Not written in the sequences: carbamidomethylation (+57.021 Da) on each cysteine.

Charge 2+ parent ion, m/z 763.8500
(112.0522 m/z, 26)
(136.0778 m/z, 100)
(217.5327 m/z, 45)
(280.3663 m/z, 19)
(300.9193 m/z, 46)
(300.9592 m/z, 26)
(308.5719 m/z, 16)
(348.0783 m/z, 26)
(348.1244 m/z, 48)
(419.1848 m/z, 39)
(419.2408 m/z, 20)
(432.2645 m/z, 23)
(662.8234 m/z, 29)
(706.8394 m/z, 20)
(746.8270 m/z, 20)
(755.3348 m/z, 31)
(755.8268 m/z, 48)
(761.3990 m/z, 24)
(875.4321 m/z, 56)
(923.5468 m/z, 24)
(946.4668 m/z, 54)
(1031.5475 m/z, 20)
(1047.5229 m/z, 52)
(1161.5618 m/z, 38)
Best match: DSYNTANEEAREK, highly likely
Modifications: none | Molecular formula: C61H95N19O27 | Calculated mass: 1525.6645 Da | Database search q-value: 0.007 | Neutral mass: 1525.685 Da | Residues the ladder does not order: D1-S2, E8-A10, R11-K13
Fragment matches: imm(Y) at 136.0778 | b3-H2O at 348.1244 | y3 at 432.2645 | y11^2 at 662.8234 | precursor-NH3^2 at 755.3348 | y6 at 761.3990 | y7 at 875.4321 | y8 at 946.4668 | y9 at 1047.5229 | y10 at 1161.5618

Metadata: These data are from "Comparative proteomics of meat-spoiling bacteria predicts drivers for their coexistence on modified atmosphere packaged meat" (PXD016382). Enzyme used for proteolysis: trypsin. Peptides were fragmented with HCD and the spectra were recorded on Q Exactive HF-X.